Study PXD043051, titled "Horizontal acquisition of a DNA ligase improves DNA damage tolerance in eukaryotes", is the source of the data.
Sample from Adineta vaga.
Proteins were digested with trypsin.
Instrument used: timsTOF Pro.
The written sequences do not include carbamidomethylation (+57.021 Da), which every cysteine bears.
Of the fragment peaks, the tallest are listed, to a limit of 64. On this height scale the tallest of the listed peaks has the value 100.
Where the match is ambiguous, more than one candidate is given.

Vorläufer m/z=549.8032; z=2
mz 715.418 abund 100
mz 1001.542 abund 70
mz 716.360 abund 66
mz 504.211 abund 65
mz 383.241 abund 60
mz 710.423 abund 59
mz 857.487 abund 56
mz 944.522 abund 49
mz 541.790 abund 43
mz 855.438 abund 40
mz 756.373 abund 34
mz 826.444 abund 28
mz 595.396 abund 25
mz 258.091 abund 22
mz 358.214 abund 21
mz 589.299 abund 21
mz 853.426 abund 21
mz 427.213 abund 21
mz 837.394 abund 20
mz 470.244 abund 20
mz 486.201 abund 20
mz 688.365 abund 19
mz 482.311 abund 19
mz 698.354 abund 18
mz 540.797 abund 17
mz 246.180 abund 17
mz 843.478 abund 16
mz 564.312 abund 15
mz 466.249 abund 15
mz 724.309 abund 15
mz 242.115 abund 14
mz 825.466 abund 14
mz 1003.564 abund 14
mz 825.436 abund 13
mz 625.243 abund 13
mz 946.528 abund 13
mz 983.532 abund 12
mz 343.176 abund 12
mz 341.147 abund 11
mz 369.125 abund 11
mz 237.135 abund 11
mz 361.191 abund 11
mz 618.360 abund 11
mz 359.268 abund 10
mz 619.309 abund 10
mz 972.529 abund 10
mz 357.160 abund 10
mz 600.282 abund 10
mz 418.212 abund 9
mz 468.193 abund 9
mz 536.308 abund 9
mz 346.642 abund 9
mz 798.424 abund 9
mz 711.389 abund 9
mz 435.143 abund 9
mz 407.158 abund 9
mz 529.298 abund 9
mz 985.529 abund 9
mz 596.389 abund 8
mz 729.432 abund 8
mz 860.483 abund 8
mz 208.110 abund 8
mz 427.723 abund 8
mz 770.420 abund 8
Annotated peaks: y2+ at 246.18 | y3+ at 383.24 | y4+ at 482.31 | y5+ at 595.40 | y6+ at 710.42 | y7+ at 857.49 | y8+ at 944.52 | y9+ at 1001.54 | b3+ at 242.12 | b5+ at 504.21 | b7+ at 716.36 | b8+ at 853.43 | b8++ at 427.21 | y9-H2O+ at 983.53 | b5-H2O+ at 486.20 | b7-H2O+ at 698.35 | b8-H2O++ at 418.21 | a7+ at 688.37 | precursor-H2O++ at 540.80 | int VH at 237.14 | int GSFD at 407.16
Sequence: PGSFDIVHVK
Posterior probability: 0.99
Other possibilities: none close
PTMs: none | Elemental formula: C51H79N13O14 | Mass error: +4.5 ppm | Share of listed intensity explained: 48% | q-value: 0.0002 | Peptide ends: one end was not made by the enzyme | Order taken from the database: V9-K10